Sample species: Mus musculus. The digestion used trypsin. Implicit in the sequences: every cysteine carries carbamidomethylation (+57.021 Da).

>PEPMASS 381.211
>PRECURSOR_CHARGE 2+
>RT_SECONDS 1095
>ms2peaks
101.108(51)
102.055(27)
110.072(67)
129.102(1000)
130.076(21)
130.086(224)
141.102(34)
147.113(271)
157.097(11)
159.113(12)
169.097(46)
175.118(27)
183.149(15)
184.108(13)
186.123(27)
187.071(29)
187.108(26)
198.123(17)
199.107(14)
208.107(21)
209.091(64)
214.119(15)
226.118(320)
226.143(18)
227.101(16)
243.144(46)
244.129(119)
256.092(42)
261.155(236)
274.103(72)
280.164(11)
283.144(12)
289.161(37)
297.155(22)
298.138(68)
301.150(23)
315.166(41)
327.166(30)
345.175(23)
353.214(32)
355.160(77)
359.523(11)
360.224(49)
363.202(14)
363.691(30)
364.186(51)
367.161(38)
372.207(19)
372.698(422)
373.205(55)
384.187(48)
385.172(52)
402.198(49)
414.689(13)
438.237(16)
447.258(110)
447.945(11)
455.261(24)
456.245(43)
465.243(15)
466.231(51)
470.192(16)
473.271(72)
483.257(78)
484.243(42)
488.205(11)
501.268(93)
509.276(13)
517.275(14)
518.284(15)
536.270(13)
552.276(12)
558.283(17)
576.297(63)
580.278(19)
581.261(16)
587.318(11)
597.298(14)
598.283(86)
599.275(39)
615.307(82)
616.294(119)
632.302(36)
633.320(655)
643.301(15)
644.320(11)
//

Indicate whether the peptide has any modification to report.
No, nothing to report.

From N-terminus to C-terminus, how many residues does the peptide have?
Its length is 7 residues.

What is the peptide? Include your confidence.
KGESVNK
Confidence in the match: 99%

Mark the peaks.
101.11 is a1, 102.06 is E immonium, 129.10 is y1-H2O, 130.09 is y1-NH3, 147.11 is y1, 159.11 is internal-SV-CO, 169.10 is b2-NH3, 186.12 is b2, 187.07 is internal-GE, 187.11 is internal-SV, 214.12 is internal-VN, 243.14 is y2-H2O, 244.13 is y2-NH3, 256.09 is internal-GES-H2O, 261.16 is y2, 274.10 is internal-GES, 297.16 is b3-H2O, 298.14 is b3-NH3, 301.15 is internal-SVN, 315.17 is b3, 360.22 is y3, 372.21 is precursor-H2O^2, 372.70 is precursor-NH3^2, 384.19 is b4-H2O, 385.17 is b4-NH3, 402.20 is b4, 447.26 is y4, 473.27 is a5, 483.26 is b5-H2O, 484.24 is b5-NH3, 501.27 is b5, 558.28 is y5-H2O, 576.30 is y5, 587.32 is a6, 597.30 is b6-H2O, 598.28 is b6-NH3, 615.31 is b6, 616.29 is y6-NH3, 633.32 is y6

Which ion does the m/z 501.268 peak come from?
The identity of the m/z 501.268 peak is b5: the first 5 residues (KGESV), charge 1+.